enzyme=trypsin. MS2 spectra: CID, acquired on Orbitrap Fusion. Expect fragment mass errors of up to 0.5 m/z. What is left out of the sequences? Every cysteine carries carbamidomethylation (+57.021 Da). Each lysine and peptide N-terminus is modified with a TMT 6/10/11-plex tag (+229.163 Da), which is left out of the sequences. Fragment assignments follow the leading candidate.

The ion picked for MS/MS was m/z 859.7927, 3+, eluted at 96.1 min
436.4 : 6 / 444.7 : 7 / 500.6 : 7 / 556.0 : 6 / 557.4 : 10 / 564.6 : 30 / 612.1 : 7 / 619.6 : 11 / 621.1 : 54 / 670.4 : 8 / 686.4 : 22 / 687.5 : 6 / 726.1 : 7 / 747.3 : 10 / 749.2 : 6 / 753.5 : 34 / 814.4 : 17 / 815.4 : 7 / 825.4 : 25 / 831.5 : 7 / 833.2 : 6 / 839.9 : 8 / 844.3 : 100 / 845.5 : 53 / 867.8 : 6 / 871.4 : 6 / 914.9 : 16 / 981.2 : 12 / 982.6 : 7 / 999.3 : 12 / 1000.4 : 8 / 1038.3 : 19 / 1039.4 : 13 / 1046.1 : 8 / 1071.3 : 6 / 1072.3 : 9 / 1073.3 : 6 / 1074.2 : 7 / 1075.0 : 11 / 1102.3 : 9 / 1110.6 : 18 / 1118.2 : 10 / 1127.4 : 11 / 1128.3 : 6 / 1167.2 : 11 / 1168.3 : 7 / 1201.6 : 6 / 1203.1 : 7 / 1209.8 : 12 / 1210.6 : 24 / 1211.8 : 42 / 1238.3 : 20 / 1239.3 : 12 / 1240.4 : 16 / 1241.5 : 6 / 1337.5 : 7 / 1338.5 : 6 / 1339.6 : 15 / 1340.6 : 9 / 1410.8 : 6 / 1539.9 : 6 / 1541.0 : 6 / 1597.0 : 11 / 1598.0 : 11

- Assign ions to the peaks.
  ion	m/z
y13^2	619.6
b4	686.4
b4+i	687.5
y8	747.3
b5	814.4
b5+i	815.4
y9	844.3
y9+i	845.5
b6	871.4
y10	981.2
b7	999.3
b7+i	1000.4
y11	1038.3
y11+i	1039.4
y22^2	1118.2
b8	1127.4
b8+i	1128.3
y12	1167.2
y12+i	1168.3
y13	1238.3
y13+i	1239.3
b9	1240.4
b9+i	1241.5
y14	1337.5
y14+i	1338.5
b10	1339.6
b10+i	1340.6
b11	1410.8
b12	1539.9
b12+i	1541.0

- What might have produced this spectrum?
  LTLEQGQQLVAEGHPGASQASAR
Estimated confidence: 0.99

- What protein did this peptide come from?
  Spectrin beta chain, non-erythrocytic 2 (SPTBN2, O15020), residues 699 to 721.

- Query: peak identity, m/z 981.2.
  That peak, m/z 981.2, is y10: the last 10 residues (HPGASQASAR), charge 1+.